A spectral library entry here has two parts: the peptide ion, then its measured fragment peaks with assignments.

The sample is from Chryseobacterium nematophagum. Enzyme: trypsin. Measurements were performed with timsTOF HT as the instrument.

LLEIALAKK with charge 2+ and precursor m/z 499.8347
199.184:2[a2]  200.138:2  209.139:1  227.178:2[b2]  256.129:2  273.179:2  275.210:2[y2]  313.226:2[internal LAK]
314.172:2[internal EIA]  315.649:1  322.218:2  328.148:2  328.226:3[a3]  338.187:2  338.209:2[b3-H2O]  346.246:7[y3]
347.708:2  352.773:1  356.214:5[b3]  364.246:2  365.136:2  377.717:6  377.724:2  377.757:2
381.176:1  384.264:2[internal ALAK]  385.205:3  388.168:1  399.264:3  403.778:2  407.191:2  410.249:2
424.213:2  427.255:5[internal LEIA]  427.259:4  443.759:2  444.309:2  450.178:2  454.197:1  459.330:8[y4]
459.339:3  480.279:2  517.312:2  518.299:2  527.328:9  528.327:10  530.369:36[y5]  531.385:3
540.331:2  540.343:4[b5]  545.358:6  547.312:2  554.319:2  571.675:2  576.246:2  596.340:10
604.345:1  611.374:2  615.344:10  615.365:1  618.353:6  626.384:2  627.379:2  643.450:27[y6]
644.335:2  644.395:2  644.444:5  645.686:2  657.375:9  659.366:2  660.401:2  674.400:5
711.419:11  712.407:2  715.404:2  728.506:2  730.432:2  737.469:2  754.425:16  754.442:2
754.487:15[y7-H2O]  755.379:2  755.406:2  755.462:3[y7-NH3]  771.430:7  771.450:99  772.434:30  772.469:3
772.493:84[y7]  774.480:2  799.406:1  841.522:4  867.501:2  869.550:2  884.503:2  884.539:14
885.578:48[y8]  896.556:2  997.619:100  998.655:5
Probability: 0.99

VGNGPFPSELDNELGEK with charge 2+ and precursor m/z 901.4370
333.178:1[y3]  446.265:1[y4]  456.189:2  510.229:1  527.258:4  527.269:1  544.289:1[a6]  554.272:3[b6-H2O]
555.257:6[b6-NH3]  572.286:5[b6]  614.792:3  689.344:3[y6]  785.330:1  804.372:1[y7]  804.384:2  823.894:4
884.413:1  892.953:2  917.458:2[y8]  1047.496:1  1133.532:1[y10]  1212.556:1  1212.574:2[y11-H2O]  1230.586:19[y11]
1304.627:1  1474.704:1  1474.708:7[y13]  1512.705:1  1531.732:10[y14]  1698.761:1  1702.800:5[y16]  1765.821:2
1782.750:1  1782.902:2  1783.846:18  1786.849:2  1799.709:2  1799.800:2  1800.918:13  1801.801:3
1801.864:100[parent]
Probability: 0.99

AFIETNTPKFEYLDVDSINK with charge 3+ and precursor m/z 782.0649
332.199:3[b3]  461.238:4[b4]  461.275:3[y4]  541.266:2  559.275:2[y5-NH3]  563.283:1  576.296:9[y5]  577.310:1
639.825:3[b11 2+]  675.365:8[y6]  676.329:2[b6]  697.355:2  709.691:3  720.005:1  720.352:7  758.379:3[y19 3+]
759.061:2  768.384:3  774.415:2  776.384:9[parent-NH3 3+]  777.066:4  779.378:2  790.392:21[y7]  835.412:2[b14 2+]
846.413:1  893.434:2  903.478:10[y8]  933.447:1[b16-H2O 2+]  933.968:3[y16-NH3 2+]  942.473:12[b16 2+]  942.975:16[b16 2+ isotope]  981.455:2
993.484:2  1009.511:1  1041.530:2  1045.523:2  1053.525:4  1055.047:3  1064.507:2  1066.543:9[y9]
1147.571:2  1195.573:2[y10]  1205.564:2  1223.599:4  1277.628:2  1338.628:2  1342.649:2[y11]  1413.706:2[a12]
1423.682:3[b12-H2O]  1435.692:2  1441.705:2[b12]  1451.710:3  1493.690:1  1534.768:2  1555.797:2  1563.861:3
1567.801:15[y13]  1634.786:2  1668.826:8  1668.845:9[y14]  1705.802:2  1705.810:2  1705.856:1  1748.852:2
1765.882:3[y15-NH3]  1782.897:10[y15]  1821.894:3  1865.919:2[b16-H2O]  1886.931:3  1992.962:4  1994.989:6[y17-H2O]  1995.967:9[y17-NH3]
2008.002:1  2012.986:66[y17]  2060.100:2  2088.086:2  2090.010:2  2090.051:2  2102.978:2  2108.048:6[y18-H2O]
2108.062:7  2111.066:2  2118.055:2  2126.070:100[y18]  2130.033:2  2136.009:2  2137.011:4  2158.043:7
2161.042:7  2200.025:1  2256.126:2[y19-NH3]  2273.122:4  2273.144:5[y19]  2324.250:2  2326.168:7  2342.068:2
2342.170:9  2342.272:6  2344.175:13[parent]  2346.140:10
Probability: 0.99

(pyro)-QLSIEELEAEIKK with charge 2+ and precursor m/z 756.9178
243.129:1  268.165:2  284.162:2[a3]  297.193:2  299.134:2  312.144:1  330.166:2[internal SIE]  341.144:1
372.178:2[internal IEE]  374.199:1  379.234:7  384.223:19  388.289:2[y3]  391.193:1  397.241:7  397.251:4
407.236:6[b4-H2O]  412.219:6  415.745:2[y7 2+]  425.239:11[b4]  454.237:1  459.210:2[internal SIEE]  493.258:2  501.219:2[internal EELE]
517.328:3[y4]  520.243:3  526.778:2  535.794:2[y9-H2O 2+]  544.265:2  544.793:4[y9 2+]  551.828:11  554.246:4
554.287:7[b5]  561.296:2  562.317:1  572.261:3  588.372:13[y5]  589.309:2  594.371:2  600.409:1
617.302:3  617.825:1  633.330:3  644.337:11  648.296:2  657.353:1  683.318:3  683.326:8[b6]
684.340:3  699.401:2[y6-H2O]  701.299:5  701.386:4[y12 2+]  709.800:1  713.370:1  717.413:15[y6]  718.406:4
729.449:6  730.374:12  730.383:7  747.910:2[parent-H2O 2+]  748.408:4[parent-NH3 2+]  796.409:3[b7]  803.272:1  823.426:4
823.439:4  826.420:1  830.496:16[y7]  830.520:2  831.514:3  843.457:3  844.461:4  858.952:1
873.457:1  892.515:13  910.470:2  922.506:2  925.461:3[b8]  926.452:2  939.519:2  956.549:3
959.535:8  959.544:12[y8]  959.577:1  960.491:2  993.526:5  1005.599:3  1070.570:2[y9-H2O]  1070.582:9
1085.632:3  1088.586:27[y9]  1089.615:2  1102.624:2  1102.652:69  1201.673:11[y10]  1287.655:2  1288.716:5[y11]
1294.660:2  1495.865:3  1511.744:5  1512.817:100[parent]
Probability: 0.99

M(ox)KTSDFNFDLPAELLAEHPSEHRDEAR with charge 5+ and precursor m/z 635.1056
246.155:3[y2]  263.102:3[internal DF]  276.140:3[b2]  298.140:3[internal PAE]  375.203:3[y3]  411.225:7[internal LPAE]  440.712:3  479.221:6
496.314:4  524.309:5[internal PAELL]  524.325:3  526.256:3  531.244:3  537.244:3  561.230:5[b5-H2O]  579.245:13[b5]
596.293:4  599.768:3[b10-NH3 2+]  602.606:3  608.775:4[y10-NH3 2+]  617.291:21[y10 2+]  629.336:5  629.352:3  646.302:3
646.314:3[y5]  662.311:3[b6-CH4SO]  673.308:6[y11-NH3 2+]  673.905:3  691.018:5  700.389:3  712.365:4  713.378:3
717.827:12  717.840:8  721.314:4  726.308:10[b6]  759.332:3  765.403:4  774.369:22  783.383:8[y6]
792.391:3  794.356:3  824.370:3  830.414:10[y14 2+]  830.432:3  840.351:8[b7]  841.366:5  846.465:9
894.948:3[y15 2+]  921.945:4[y16-NH3 2+]  930.974:3  959.441:4  979.015:3  1029.402:3  1078.520:4[y9-H2O]  1085.426:3[b9-NH3]
1096.517:24[y9]  1102.447:7[b9]  1172.549:3  1173.555:5  1197.734:3  1215.582:3[y10-H2O]  1251.584:4  1252.564:4
1252.589:4  1262.609:3  1348.623:4  1362.618:18[y11]  1402.730:3  1415.608:5  1416.703:5  1433.656:40[y12]
1435.673:10  1503.723:3[y26-H2O 2+]  1518.737:4  1528.737:3[y13-H2O]  1529.708:5[y13-NH3]  1546.736:44[y13]  1562.865:7  1659.823:29[y14]
1711.793:3  1771.847:6[y15-NH3]  1771.859:6  1788.865:25[y15]  1792.864:3[b16-NH3]  1804.017:6  1840.891:3  1859.900:35[y16]
1867.836:3  1885.863:6  1900.970:3  1902.061:27  1938.948:3[b17]  1956.949:21[y17]  1956.960:100  2070.051:8[y18]
2608.952:28  2893.353:3  2936.952:6  3172.772:6
Probability: 0.99